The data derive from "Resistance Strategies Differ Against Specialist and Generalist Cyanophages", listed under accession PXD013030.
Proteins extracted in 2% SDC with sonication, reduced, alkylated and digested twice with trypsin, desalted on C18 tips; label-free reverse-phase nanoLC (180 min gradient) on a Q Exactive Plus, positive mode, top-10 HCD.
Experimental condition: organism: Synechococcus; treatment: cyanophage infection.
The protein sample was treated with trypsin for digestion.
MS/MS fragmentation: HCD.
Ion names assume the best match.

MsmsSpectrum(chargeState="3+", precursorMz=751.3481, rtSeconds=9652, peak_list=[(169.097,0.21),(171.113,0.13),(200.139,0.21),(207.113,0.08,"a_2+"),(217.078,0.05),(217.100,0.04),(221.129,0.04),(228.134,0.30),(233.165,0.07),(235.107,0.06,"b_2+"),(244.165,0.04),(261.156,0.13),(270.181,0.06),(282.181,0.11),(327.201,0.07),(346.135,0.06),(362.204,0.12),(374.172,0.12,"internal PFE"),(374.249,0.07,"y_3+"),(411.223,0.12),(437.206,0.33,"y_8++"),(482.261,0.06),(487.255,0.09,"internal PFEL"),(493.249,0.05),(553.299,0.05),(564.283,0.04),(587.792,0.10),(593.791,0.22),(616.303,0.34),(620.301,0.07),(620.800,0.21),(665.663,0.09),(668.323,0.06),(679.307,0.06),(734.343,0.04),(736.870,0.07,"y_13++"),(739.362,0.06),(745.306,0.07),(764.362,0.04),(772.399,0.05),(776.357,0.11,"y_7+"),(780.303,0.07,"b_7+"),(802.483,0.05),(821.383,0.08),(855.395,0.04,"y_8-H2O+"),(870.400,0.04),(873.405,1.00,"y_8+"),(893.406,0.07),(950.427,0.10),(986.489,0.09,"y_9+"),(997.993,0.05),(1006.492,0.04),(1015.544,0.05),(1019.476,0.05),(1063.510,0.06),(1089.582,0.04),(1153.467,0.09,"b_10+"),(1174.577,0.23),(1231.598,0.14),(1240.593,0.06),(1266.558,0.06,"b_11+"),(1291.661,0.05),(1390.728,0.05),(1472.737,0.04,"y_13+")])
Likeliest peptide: FSEESEAPFELIPGDDDARK, probable, 90%
Modifications: none; Monoisotopic mass: 2251.0281 Da; Explained intensity: 34%; Bonds covered: 7 of 19; Stretches of unproven order: F1-S2, E3-A7, P8-E10, G14-D17, A18-K20